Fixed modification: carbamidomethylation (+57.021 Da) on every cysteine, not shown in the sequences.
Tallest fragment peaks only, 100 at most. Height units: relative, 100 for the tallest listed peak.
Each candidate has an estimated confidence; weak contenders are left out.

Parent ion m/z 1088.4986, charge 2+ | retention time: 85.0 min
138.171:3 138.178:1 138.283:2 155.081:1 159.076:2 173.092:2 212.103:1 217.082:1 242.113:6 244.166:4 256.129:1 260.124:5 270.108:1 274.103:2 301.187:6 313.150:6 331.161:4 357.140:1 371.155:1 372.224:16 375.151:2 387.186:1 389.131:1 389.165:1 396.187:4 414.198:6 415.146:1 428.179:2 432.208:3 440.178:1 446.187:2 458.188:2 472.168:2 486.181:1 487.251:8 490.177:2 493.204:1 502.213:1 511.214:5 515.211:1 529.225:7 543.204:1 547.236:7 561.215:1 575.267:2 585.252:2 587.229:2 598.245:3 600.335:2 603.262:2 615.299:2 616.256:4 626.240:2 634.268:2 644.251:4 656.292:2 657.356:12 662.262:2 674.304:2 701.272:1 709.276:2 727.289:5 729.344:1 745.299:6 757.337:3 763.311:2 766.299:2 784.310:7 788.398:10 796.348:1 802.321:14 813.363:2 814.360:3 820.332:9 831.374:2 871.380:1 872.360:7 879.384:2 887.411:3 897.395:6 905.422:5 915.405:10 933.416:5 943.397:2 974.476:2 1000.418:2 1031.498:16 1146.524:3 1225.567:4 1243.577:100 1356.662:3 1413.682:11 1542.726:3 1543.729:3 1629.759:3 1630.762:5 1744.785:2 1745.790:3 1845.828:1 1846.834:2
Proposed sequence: TGTATDSEGIPDGWMGLDAGPK
ID confidence: 99%
PTMs: none; Calculated mass: 2174.9790 Da; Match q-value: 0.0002; Taxon: Phaffia rhodozyma; Stretches of unproven order: T1-G2, P21-K22
Interpreted peaks: 155.081 [internal GP], 159.076 [b2], 173.092 [internal TA], 217.082 [internal TD], 242.113 [b3-H2O], 244.166 [y2], 260.124 [b3], 270.108 [internal PDG], 274.103 [internal SEG], 301.187 [y3], 313.150 [b4-H2O], 331.161 [b4], 372.224 [y4], 375.151 [internal GWM], 387.186 [internal SEGI], 389.131 [internal DSEG], 389.165 [internal TATD], 414.198 [b5-H2O], 432.208 [b5], 487.251 [y5], 490.177 [internal DGWM], 529.225 [b6-H2O], 547.236 [b6], 587.229 [internal PDGWM], 600.335 [y6], 616.256 [b7-H2O], 634.268 [b7], 644.251 [internal PDGWMG], 657.356 [y7], 745.299 [b8-H2O], 763.311 [b8], 788.398 [y8], 802.321 [b9-H2O], 820.332 [b9], 905.422 [a10], 915.405 [b10-H2O], 933.416 [b10], 974.476 [y9], 1031.498 [y10], 1146.524 [y11], 1225.567 [y12-H2O], 1243.577 [y12], 1356.662 [y13], 1413.682 [y14], 1542.726 [y15], 1543.729 [y15 M+1], 1629.759 [y16], 1630.762 [y16 M+1], 1744.785 [y17], 1745.790 [y17 M+1], 1845.828 [y18], 1846.834 [y18 M+1]

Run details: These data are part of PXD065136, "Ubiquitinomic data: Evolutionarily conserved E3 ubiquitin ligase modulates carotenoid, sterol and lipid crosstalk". The material is from Phaffia rhodozyma. Protease used: trypsin. For these measurements the instrument was Q Exactive HF-X and fragmentation was done by HCD.